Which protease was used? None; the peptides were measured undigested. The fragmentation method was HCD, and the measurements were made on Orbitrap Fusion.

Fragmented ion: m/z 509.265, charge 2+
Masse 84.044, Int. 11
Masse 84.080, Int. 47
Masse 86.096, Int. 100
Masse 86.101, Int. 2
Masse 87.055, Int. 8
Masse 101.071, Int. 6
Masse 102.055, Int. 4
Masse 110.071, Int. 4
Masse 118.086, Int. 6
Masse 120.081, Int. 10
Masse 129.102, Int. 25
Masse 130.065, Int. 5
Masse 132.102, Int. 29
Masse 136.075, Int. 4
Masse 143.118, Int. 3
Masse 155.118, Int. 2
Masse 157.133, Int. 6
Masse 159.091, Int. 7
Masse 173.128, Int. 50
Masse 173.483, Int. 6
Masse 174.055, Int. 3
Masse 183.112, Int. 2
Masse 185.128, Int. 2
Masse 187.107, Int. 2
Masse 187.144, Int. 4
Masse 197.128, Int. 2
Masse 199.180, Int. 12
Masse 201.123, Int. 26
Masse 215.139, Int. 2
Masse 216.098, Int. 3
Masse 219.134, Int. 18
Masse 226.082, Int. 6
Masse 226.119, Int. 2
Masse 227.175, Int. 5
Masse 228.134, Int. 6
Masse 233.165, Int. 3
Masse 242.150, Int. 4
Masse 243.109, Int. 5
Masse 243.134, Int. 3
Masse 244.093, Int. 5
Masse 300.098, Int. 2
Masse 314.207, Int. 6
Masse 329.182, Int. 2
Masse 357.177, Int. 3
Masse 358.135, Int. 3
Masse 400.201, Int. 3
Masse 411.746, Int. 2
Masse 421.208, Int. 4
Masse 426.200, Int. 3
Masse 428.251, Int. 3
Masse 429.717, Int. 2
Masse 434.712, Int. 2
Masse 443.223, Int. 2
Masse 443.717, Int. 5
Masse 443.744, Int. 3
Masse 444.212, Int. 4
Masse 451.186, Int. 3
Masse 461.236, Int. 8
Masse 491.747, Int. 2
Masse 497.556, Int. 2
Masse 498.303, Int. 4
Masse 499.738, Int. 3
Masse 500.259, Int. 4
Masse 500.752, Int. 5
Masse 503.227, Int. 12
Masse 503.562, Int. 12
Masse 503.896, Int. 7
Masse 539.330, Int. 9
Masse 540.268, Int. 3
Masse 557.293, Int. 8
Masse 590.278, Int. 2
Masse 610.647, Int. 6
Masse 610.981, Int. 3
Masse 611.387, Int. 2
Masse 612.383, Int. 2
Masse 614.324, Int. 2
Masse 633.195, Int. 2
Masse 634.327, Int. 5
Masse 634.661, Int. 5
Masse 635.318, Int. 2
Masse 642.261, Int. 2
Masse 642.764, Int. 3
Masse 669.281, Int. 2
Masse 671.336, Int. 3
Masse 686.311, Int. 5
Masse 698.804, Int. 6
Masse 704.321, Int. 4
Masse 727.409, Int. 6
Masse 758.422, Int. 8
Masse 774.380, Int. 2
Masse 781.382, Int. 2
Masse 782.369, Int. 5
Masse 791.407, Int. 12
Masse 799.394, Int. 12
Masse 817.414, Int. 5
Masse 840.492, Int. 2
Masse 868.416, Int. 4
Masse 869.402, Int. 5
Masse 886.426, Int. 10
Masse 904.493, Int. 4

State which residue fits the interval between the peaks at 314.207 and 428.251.
Peak-to-peak difference 114.044; matches asparagine (N), residue mass 114.043.

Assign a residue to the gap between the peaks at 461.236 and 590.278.
The spacing of 129.042 matches glutamate (E), whose residue mass is 129.043.

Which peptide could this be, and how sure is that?
#1 SLINENQSL [99%]

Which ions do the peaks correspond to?
86.096: Imm-L/I
173.128: a2
132.102: y1
201.123: b2
219.134: y2
799.394: b7
199.180: internal LI-28
84.044: Imm-E-18
886.426: b8
557.293: b5
87.055: Imm-N
461.236: y4
101.071: Imm-Q
226.082: internal NE-18
228.134: internal IN
314.207: b3
686.311: y6-18
227.175: internal LI
244.093: internal NE
782.369: b7-17
243.109: internal NQ
500.752: p-17^2
869.402: b8-17
500.259: p-18^2
868.416: b8-18
704.321: y6
102.055: Imm-E
444.212: y4-17
671.336: b6
216.098: internal QS
358.135: internal NEN
540.268: b5-17
428.251: b4
357.177: internal INE
443.223: y4-18
590.278: y5
183.112: b2-18
329.182: y3-18
781.382: b7-18

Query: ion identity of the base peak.
m/z 86.096 is due to Imm-L/I, that is, the immonium ion of leucine or isoleucine.

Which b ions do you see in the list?
b2, b3, b4, b5, b6, b7 and b8.